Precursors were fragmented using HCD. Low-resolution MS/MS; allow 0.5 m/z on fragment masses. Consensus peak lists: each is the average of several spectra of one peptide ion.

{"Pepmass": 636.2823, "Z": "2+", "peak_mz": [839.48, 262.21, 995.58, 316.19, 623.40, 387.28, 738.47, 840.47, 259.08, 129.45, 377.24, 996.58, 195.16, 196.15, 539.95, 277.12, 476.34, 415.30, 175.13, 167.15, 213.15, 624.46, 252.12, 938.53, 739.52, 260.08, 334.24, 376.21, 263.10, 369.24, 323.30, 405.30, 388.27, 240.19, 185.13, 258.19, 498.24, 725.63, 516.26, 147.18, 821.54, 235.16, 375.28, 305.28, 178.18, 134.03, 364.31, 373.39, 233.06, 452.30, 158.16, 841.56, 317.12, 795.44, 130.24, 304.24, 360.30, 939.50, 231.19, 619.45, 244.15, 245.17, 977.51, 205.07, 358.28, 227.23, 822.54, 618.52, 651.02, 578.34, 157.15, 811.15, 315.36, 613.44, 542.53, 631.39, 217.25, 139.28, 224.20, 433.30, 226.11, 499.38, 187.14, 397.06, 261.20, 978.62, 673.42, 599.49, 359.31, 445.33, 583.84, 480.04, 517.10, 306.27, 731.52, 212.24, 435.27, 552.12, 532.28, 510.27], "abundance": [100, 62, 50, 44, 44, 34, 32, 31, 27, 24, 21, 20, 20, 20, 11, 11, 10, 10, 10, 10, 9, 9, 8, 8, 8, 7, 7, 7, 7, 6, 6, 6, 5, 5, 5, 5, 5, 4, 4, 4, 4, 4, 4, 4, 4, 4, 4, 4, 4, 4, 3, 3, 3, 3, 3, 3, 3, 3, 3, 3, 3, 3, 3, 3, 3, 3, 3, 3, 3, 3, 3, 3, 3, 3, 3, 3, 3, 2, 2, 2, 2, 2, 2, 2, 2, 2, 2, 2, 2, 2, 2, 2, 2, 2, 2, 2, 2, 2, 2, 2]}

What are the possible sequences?
1. EM[Oxidation]GVTDFVDSR	99%

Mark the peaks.
- y1, 175.13
- y2, 262.21
- y3, 377.24
- y4, 476.34
- y5, 623.40
- y6, 738.47
- y7, 839.48
- y8, 938.53
- y9, 995.58
- b2, 277.12
- b3, 334.24
- b4, 433.30
- y1-H2O, 157.15
- y1-NH3, 158.16
- y7-H2O, 821.54
- y9-H2O, 977.51
- b2-H2O, 259.08
- b3-H2O, 316.19
- b4-H2O, 415.30
- b5-H2O, 516.26
- b6-H2O, 631.39
- a4, 405.30
- y5 iso1, 624.46
- y6 iso1, 739.52
- y7 iso1, 840.47
- y8 iso1, 939.50
- y9 iso1, 996.58